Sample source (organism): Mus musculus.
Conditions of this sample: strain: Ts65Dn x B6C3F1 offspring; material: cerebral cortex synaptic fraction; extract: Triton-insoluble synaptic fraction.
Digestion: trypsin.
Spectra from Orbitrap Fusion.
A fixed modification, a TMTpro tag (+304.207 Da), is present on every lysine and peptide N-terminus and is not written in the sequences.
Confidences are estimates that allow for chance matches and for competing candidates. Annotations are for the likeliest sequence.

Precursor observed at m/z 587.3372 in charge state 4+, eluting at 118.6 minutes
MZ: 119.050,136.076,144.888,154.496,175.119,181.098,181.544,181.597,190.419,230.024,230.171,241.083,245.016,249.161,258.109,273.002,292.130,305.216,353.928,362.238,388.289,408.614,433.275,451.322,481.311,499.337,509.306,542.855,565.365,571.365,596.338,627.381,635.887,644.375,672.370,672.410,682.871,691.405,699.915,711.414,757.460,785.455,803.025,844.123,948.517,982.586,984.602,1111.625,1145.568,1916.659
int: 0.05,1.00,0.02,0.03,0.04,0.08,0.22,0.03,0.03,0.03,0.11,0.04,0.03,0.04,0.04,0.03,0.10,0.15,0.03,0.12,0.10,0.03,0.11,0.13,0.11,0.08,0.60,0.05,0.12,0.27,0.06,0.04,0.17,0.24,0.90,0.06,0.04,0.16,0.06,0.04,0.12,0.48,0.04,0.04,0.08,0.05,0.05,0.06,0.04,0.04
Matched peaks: y1 at 451.322 | y2 at 565.365 | y3^2 at 499.337 | y4^2 at 542.855 | y5^2 at 571.365 | y6^2 at 635.887 | y7^2 at 699.915 | b1 at 362.238 | b2 at 509.306 | b3 at 672.370 | b4 at 785.455 | b5 at 948.517 | y7-NH3^2 at 691.405 | a2 at 481.311 | a3 at 644.375 | a4 at 757.460 | internal QE at 258.109 | internal YQ at 292.130 | Y immonium at 136.076 | intact tag at 305.216
Best candidate: GFYIYQEGSKNK
ID confidence: confident
Modifications: only the fixed ones | Elemental formula: C90[13C]21H171N19[15N]6O29 | Monoisotopic mass: 2345.3201 Da | Precursor error: -0.2 ppm | Share of listed intensity explained: 76% | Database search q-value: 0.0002 | From protein: Trifunctional enzyme subunit alpha, mitochondrial (Hadha, Q8BMS1) | Organism: Mus musculus